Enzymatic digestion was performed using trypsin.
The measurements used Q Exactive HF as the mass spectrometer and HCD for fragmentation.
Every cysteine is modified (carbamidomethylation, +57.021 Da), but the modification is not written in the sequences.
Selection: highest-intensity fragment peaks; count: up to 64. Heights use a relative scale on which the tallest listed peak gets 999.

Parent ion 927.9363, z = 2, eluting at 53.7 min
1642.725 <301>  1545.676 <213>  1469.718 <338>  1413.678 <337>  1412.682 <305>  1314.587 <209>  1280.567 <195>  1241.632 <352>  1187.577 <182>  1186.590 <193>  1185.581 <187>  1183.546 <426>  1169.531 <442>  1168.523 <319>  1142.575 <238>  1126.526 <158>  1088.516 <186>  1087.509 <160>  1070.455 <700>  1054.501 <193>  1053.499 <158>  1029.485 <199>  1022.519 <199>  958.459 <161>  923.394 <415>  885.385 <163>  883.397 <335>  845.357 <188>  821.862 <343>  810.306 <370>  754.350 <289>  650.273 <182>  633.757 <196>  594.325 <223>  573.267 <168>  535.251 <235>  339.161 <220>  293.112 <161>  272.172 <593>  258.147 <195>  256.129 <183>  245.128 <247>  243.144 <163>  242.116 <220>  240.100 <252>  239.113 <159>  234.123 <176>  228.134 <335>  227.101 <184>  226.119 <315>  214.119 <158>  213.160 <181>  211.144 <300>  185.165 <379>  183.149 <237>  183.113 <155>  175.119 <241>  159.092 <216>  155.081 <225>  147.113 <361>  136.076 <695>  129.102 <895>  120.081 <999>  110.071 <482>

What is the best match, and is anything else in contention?
VLPGSSMLFLCDMQEK
Certainty: 0.90
Next best: nothing close

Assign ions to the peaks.
147.11 -> y1+ | 535.25 -> y4+ | 650.27 -> y5+ | 810.31 -> y6+ | 923.39 -> y7+ | 1070.46 -> y8+ | 1183.55 -> y9+ | 1314.59 -> y10+ | 1545.68 -> y13+ | 1642.73 -> y14+ | 821.86 -> y14++ | 213.16 -> b2+ | 129.10 -> y1-H2O+ | 258.15 -> y2-H2O+ | 1187.58 -> b11-H2O+ | 185.17 -> a2+ | 573.27 -> int. PGSSML | 120.08 -> imm F

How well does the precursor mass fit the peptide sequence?
The calculated m/z equals 927.9436; accordingly, the error equals -7.8 ppm.